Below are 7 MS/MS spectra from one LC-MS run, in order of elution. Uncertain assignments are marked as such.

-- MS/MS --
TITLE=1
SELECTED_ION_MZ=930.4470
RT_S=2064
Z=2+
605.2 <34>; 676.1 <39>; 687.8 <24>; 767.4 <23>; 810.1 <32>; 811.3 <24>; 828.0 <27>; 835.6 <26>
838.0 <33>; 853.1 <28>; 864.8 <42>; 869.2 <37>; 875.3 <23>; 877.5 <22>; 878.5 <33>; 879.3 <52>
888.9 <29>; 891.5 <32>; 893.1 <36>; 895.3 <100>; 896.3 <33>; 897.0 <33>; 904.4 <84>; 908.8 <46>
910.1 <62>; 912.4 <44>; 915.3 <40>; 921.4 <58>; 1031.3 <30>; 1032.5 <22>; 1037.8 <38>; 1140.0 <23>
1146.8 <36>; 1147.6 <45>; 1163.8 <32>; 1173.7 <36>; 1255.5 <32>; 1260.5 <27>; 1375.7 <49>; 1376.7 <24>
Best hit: NEQIDLDVQ[Deamidated]QADAMLR (0.45); NEQIDLDVQQ[Deamidated]ADAMLR (0.35)
Fragment matches, assuming the first: {"y5": 605.2, "y6 +A": 676.1, "y10": 1147.6, "y11 +L": 1260.5, "y12 +D": 1375.7, "b11": 1255.5, "precursor-H2O^2": 921.4, "y12 iso1": 1376.7}

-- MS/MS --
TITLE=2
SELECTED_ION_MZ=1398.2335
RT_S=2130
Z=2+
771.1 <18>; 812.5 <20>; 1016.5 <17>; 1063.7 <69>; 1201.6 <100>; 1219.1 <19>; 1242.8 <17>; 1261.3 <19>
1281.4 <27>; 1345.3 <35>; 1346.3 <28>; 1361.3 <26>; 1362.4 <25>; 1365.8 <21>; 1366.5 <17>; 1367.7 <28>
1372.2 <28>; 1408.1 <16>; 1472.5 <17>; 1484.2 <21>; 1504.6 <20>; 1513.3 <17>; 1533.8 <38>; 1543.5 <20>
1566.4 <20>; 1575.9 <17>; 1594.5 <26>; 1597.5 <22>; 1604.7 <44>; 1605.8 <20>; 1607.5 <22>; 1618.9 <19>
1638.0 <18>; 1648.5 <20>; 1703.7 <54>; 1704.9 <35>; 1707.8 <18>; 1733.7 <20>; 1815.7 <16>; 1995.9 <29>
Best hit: AVEAAIDLPLVVAGC[Carbamidomethyl]N[Deamidated]NAEKDGDLLVK (0.85)
Formula: C121H203N31O42S
Cleavages seen: 7 of 26
Taxon: Eubacterium limosum
Order taken from the database: A1-D7, L8-V11, G14-N16, N17-A18, E19-L24, L25-K27
Fragment matches: {"y9": 1016.5, "y11 +NA": 1201.6, "y14 +GC[Carbamidomethyl]N[Deamidated]": 1533.8, "y15 +A": 1604.7, "y16 +V": 1703.7, "y20^2": 1063.7, "b16": 1594.5, "b24^2": 1219.1, "y19-NH3": 1995.9, "y15 iso1": 1605.8, "y16 iso1": 1704.9}

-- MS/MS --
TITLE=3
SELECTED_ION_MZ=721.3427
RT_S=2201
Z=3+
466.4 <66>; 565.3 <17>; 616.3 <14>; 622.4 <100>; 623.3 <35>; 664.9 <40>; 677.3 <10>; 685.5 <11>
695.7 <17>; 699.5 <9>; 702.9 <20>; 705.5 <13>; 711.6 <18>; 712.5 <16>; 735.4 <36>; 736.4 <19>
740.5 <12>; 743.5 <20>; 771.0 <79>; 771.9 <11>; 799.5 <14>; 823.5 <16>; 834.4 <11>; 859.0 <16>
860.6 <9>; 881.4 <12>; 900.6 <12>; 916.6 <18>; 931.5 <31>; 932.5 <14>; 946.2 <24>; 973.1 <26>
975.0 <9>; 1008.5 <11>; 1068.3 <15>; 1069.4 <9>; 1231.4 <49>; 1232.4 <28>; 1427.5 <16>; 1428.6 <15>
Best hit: SGN[Deamidated]SVAC[Carbamidomethyl]FEDYPVLGYAIAK (0.85)
Formula: C97H144N22O32S
Cleavages seen: 12 of 19
Taxon: Eubacterium limosum
Order taken from the database: S1-V5, F8-D10, Y16-A17
Fragment matches: {"y5": 565.3, "y6 +G": 622.4, "y7 +L": 735.4, "y8 +V": 834.4, "y9 +P": 931.5, "y9^2": 466.4, "y13^2": 743.5, "y14^2 +C[Carbamidomethyl]": 823.5, "y15^2 +A": 859.0, "b7": 677.3, "b10 +FED": 1068.3, "b11 +Y": 1231.4, "b11^2": 616.3, "b12^2 +P": 664.9, "b13 +V": 1427.5, "b14^2 +L": 771.0, "b15^2 +G": 799.5, "b17^2 +YA": 916.6, "b18^2 +I": 973.1, "b19^2 +A": 1008.5, "y6 iso1": 623.3, "y7 iso1": 736.4, "y9 iso1": 932.5, "b10 iso1": 1069.4, "b11 iso1": 1232.4, "b13 iso1": 1428.6}

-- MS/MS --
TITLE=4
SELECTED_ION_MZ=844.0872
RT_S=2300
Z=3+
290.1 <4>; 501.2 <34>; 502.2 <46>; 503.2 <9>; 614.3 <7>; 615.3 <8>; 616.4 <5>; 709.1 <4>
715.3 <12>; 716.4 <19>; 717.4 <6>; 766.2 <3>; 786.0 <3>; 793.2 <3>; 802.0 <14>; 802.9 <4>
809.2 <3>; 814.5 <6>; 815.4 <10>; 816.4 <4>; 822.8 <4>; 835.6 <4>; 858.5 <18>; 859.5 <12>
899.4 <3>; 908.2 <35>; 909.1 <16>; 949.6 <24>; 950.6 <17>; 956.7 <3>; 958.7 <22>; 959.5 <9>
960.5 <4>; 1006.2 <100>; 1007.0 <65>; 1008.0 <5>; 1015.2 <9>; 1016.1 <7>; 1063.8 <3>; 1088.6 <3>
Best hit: NAQIASDFLQDNVDALVTIPN[Deamidated]DR (0.85)
Formula: C108H172N30O40
Cleavages seen: 10 of 22
Taxon: Eubacterium limosum
Order taken from the database: N1-L9, D11-V13, D14-A15, D22-R23
Fragment matches: {"y2 +DR": 290.1, "y4 +PN[Deamidated]": 502.2, "y5 +I": 615.3, "y6 +T": 716.4, "y7 +V": 815.4, "y14^2": 786.0, "b10": 1088.6, "b13^2 +DNV": 709.1, "b15^2 +DA": 802.0, "b16^2 +L": 858.5, "b17^2 +V": 908.2, "b18^2 +T": 958.7, "b19^2 +I": 1015.2, "b20^2 +P": 1063.8, "b18-H2O^2": 949.6, "b19-H2O^2": 1006.2, "y4 iso1": 503.2, "y6 iso1": 717.4, "y7 iso1": 816.4}

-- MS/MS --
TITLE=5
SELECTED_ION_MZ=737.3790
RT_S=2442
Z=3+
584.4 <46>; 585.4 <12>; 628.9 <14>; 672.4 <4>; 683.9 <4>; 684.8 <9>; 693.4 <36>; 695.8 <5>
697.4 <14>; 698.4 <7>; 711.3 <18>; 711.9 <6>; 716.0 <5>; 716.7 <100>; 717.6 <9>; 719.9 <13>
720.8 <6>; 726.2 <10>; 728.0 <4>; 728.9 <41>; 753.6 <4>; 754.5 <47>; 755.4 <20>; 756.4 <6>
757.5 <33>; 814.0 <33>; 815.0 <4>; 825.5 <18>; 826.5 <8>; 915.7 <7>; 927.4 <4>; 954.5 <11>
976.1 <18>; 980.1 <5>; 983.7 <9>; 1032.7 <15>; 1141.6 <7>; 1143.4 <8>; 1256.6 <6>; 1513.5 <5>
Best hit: DELN[Deamidated]NENLEALEAGLPNLLK (0.35); DELNN[Deamidated]ENLEALEAGLPNLLK (0.35); DELNNEN[Deamidated]LEALEAGLPNLLK (0.15)
Fragment matches, assuming the first: {"y5": 584.4, "y6 +L": 697.4, "y7 +G": 754.5, "y8 +A": 825.5, "y9 +E": 954.5, "y17^2": 927.4, "y18^2 +L": 983.7, "b10": 1143.4, "b11 +L": 1256.6, "b11^2": 628.9, "b12^2 +E": 693.4, "b13^2 +A": 728.9, "b14 +G": 1513.5, "b14^2": 757.5, "b15^2 +L": 814.0, "b18^2 +PNL": 976.1, "b19^2 +L": 1032.7, "b13-H2O^2": 719.9, "b12-H2O^2 or b12-NH3^2": 684.8, "y5 iso1": 585.4, "y6 iso1": 698.4, "y7 iso1": 755.4, "y8 iso1": 826.5}

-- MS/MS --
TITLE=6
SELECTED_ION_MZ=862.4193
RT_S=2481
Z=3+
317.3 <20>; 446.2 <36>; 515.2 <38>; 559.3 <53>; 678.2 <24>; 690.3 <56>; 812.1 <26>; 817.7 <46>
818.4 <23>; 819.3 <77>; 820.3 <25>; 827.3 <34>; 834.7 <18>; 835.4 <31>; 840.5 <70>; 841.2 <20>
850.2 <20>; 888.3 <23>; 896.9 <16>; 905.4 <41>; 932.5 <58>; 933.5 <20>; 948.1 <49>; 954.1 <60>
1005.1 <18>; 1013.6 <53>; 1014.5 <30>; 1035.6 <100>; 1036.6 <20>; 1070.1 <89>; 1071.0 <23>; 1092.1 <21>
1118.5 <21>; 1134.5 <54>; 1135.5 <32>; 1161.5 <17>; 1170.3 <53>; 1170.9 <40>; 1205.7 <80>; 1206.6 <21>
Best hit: NESAIYNLGN[Deamidated]GQGFSVLEMIEAAR at M+1 (0.60); NESAIYNLGNGQ[Deamidated]GFSVLEMIEAAR at M+1 (0.25)
Taxon: Eubacterium limosum
Fragment matches, assuming the first: {"y3 +AAR": 317.3, "y4 +E": 446.2, "y5 +I": 559.3, "y6 +M": 690.3, "y7 +E": 819.3, "y8 +L": 932.5, "y10 +SV": 1118.5, "y15^2": 812.1, "y16^2 +G": 840.5, "y17^2 +L": 896.9, "y18^2 +N": 954.1, "y19^2 +Y": 1035.6, "y20^2 +I": 1092.1, "y22^2 +SA": 1170.9, "b5": 515.2, "b6 +Y": 678.2, "b8 +NL": 905.4, "b16^2": 827.3, "b18^2 +LE": 948.1, "b19^2 +M": 1013.6, "b20^2 +I": 1070.1, "b22^2 +EA": 1170.3, "b23^2 +A": 1205.7, "b8-NH3": 888.3, "b11 or b21^2": 1134.5, "b22-H2O^2 or b22-NH3^2": 1161.5, "y7 iso1": 820.3, "y8 iso1": 933.5}

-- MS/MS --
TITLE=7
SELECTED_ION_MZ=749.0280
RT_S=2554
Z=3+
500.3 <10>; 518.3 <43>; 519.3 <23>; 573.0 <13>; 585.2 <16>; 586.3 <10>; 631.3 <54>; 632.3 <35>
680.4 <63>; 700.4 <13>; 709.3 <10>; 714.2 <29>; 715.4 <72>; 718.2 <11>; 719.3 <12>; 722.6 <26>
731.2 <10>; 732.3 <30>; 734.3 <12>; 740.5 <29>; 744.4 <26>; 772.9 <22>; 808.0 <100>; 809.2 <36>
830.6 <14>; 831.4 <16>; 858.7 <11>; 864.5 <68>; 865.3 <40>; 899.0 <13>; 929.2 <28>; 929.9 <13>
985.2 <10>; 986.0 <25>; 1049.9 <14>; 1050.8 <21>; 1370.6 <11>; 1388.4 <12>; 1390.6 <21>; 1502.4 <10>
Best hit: N[Deamidated]GDLAIDEDEAEDLLIEIEK (0.85)
Formula: C95H153N21O41
Cleavages seen: 9 of 19
Taxon: Eubacterium limosum
Order taken from the database: N1-I6, D7-E8, D9-A11, E12-D13, I18-E19
Fragment matches: {"y4": 518.3, "y5 +I": 631.3, "y6 +L": 744.4, "y12^2": 709.3, "y14^2 +DE": 831.4, "b6": 585.2, "b11^2": 573.0, "b13 +ED": 1388.4, "b15^2 +LL": 808.0, "b16^2 +I": 864.5, "b17^2 +E": 929.2, "b19^2 +IE": 1049.9, "y4-H2O": 500.3}

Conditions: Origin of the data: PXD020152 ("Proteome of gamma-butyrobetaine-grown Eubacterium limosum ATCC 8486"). This one is from Eubacterium limosum. Proteome of Eubacterium limosum grown on gamma-butyrobetaine to identify enzymes for its demethylation. Four biological replicate cultures were analyzed; comparison to lactate-grown cells comes from earlier datasets. Sample details: strain: ATCC 8486; genome: CP019962.1; material: cells; treatment: gamma-butyrobetaine as growth substrate; dose: 50 mM; medium: defined anaerobic low salt medium. Peptides were produced with trypsin as the protease. Mass spectrometer: Orbitrap Fusion. Fragment masses are of low resolution, good to about 0.5 m/z.